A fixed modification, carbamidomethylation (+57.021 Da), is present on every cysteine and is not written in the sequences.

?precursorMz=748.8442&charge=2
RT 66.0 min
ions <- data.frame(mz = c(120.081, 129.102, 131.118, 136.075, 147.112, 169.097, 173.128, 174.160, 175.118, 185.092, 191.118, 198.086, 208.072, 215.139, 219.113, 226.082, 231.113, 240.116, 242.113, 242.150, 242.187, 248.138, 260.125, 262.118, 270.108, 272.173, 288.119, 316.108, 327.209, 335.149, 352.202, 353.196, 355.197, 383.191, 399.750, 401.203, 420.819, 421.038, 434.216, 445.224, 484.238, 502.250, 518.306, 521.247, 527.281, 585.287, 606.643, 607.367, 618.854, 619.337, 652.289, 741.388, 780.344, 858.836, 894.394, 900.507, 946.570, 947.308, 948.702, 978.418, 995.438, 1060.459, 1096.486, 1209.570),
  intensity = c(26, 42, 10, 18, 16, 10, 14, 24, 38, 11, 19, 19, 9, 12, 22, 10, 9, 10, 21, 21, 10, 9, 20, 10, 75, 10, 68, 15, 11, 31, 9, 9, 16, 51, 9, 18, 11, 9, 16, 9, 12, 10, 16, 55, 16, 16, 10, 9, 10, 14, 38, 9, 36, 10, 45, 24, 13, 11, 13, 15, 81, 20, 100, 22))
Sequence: (fo)-TGTLTTNQMSVCR
Estimated confidence: 55%
Other possibilities: TGT(fo)LTTNQMSVCR (15%); T(fo)GTLTTNQMSVCR (15%)
The site of the modification is ambiguous.
Assigned peaks (top candidate): 175.118 y1+, 335.149 y2+, 434.216 y3+, 521.247 y4+, 652.289 y5+, 780.344 y6+, 894.394 y7+, 995.438 y8+, 1096.486 y9+, 1209.570 y10+, 288.119 b3+, 401.203 b4+, 502.250 b5+, 978.418 y8-NH3+, 270.108 b3-H2O+, 383.191 b4-H2O+, 484.238 b5-H2O+, 585.287 b6-H2O+, 260.125 a3+, 215.139 TL internal

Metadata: Organism of origin: Homo sapiens. Sample details: strain: HEK 293 Jump In T-REx; material: cells; genotype: overexpression of strep-HA-tagged SLC15A3; treatment: doxycycline induction; dose: 1 µg/mL doxycycline; time: 24 h induction; medium: high-glucose DMEM with 10% FBS; extract: StrepTactin affinity purification. The proteins had been digested by trypsin. Spectra from Q Exactive, fragmentation method HCD.